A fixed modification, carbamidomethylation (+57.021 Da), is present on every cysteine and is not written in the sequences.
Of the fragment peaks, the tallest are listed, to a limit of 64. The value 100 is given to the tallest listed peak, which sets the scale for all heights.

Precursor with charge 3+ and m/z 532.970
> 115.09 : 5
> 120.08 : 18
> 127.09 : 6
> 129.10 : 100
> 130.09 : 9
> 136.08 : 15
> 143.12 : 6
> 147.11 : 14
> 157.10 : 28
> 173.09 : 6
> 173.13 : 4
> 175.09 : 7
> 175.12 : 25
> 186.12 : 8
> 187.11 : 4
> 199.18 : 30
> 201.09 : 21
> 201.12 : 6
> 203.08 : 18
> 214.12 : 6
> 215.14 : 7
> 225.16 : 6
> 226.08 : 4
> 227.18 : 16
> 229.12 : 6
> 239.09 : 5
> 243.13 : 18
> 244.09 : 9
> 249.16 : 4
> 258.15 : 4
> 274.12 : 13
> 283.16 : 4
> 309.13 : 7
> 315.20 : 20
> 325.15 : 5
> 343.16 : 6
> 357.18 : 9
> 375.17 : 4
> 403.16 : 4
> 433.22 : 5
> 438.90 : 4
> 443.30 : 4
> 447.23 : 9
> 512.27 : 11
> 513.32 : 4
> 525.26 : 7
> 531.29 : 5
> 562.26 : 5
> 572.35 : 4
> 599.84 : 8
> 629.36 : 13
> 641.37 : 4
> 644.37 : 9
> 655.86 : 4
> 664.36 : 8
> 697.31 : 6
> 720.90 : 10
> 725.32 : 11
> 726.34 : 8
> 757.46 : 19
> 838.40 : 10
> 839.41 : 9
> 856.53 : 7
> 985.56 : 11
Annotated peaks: [(147.11, "y1 +K"), (315.20, "y3 +PA"), (443.30, "y4 +K"), (629.36, "y6 +GE"), (757.46, "y7 +K"), (856.53, "y8 +V"), (985.56, "y9 +E"), (599.84, "y11++ +NV"), (664.36, "y12++ +E"), (720.90, "y13++ +L"), (157.10, "b1 +[Carbamyl]-I"), (130.09, "y1-NH3"), (201.12, "y2-NH3"), (655.86, "y12-NH3++"), (129.10, "a1"), (325.15, "internal-ENV-H2O"), (343.16, "internal-ENV"), (357.18, "internal-LEN")]
Best match: [Carbamyl]-ILENVEVKGEKPAK
Probability correct: 99%
Modifications: carbamylation on the N-terminus
Formula: C70H121N19O23
Explained intensity: 41%
Bonds covered: 10 of 13
Measured neutral mass: 1595.888 Da
Order not fixed by the main ion series: N4-V5, G9-E10, P12-A13

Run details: The sample was prepared from Homo sapiens. Experimental condition: material: lung tissue; clinical group: lung squamous cell carcinoma tumor; method: label-free LC-MS/MS, Q Exactive, basic reversed-phase fractionation; fraction: bRPLC fraction 11. The protease here was trypsin. Fragmentation mode: HCD.